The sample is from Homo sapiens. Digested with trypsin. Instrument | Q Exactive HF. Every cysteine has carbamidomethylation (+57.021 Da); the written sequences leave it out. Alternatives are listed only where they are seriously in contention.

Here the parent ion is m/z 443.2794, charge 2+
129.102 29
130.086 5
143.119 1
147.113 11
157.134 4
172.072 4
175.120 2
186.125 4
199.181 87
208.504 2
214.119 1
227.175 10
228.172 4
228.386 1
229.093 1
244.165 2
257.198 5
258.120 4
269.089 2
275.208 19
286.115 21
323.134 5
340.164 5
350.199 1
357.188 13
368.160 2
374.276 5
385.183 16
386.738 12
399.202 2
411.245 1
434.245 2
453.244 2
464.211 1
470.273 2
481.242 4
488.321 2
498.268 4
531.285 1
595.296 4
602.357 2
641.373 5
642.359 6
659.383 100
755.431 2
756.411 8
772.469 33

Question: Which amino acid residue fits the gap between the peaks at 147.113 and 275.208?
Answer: The residue matching the gap of 128.095 is lysine (K), residue mass 128.095.

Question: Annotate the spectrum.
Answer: y1 (147.113), y2 (275.208), y3 (374.276), y4 (488.321), y5 (602.357), y6 (659.383), y7 (772.469), y7(2+) (386.738), b2 (227.175), y1-H2O (129.102), y1-NH3 (130.086), y2-H2O (257.198), y6-NH3 (642.359), a2 (199.181), internal GN (172.072), internal NV-CO (186.125), internal NV (214.119), internal VK (228.172), internal NN (229.093), internal GNN (286.115), internal GNNV (385.183), internal IGNN (399.202)

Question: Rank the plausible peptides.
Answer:
#1 IIGNNVKK	confident